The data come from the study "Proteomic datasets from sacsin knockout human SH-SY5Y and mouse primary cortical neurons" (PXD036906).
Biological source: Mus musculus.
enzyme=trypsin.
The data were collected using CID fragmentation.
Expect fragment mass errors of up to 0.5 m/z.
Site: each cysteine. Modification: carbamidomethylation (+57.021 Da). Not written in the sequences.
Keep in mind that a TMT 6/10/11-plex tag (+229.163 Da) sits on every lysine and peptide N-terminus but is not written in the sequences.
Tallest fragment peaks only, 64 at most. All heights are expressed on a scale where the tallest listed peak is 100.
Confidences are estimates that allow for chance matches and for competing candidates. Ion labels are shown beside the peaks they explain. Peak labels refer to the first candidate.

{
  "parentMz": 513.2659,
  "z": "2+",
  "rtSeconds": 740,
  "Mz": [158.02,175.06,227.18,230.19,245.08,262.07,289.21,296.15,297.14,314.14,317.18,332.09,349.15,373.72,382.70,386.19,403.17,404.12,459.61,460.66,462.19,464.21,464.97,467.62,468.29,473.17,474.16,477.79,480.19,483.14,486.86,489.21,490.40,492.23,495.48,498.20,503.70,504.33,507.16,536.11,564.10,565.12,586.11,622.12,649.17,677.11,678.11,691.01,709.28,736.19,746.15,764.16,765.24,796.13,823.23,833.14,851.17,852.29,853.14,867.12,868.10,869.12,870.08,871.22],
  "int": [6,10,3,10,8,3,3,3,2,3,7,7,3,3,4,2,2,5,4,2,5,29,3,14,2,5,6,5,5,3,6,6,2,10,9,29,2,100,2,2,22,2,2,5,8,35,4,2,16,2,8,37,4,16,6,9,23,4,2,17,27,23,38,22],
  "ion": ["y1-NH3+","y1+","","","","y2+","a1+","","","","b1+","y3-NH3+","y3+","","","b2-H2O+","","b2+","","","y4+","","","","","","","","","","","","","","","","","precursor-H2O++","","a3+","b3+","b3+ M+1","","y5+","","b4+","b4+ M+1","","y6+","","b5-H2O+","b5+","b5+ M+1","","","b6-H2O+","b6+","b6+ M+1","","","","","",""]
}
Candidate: SSCLSSR
Probability: 98%
Error: -0.2 ppm | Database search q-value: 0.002 | Neutral mass: 1024.517 Da | Residues whose order the peaks leave open: none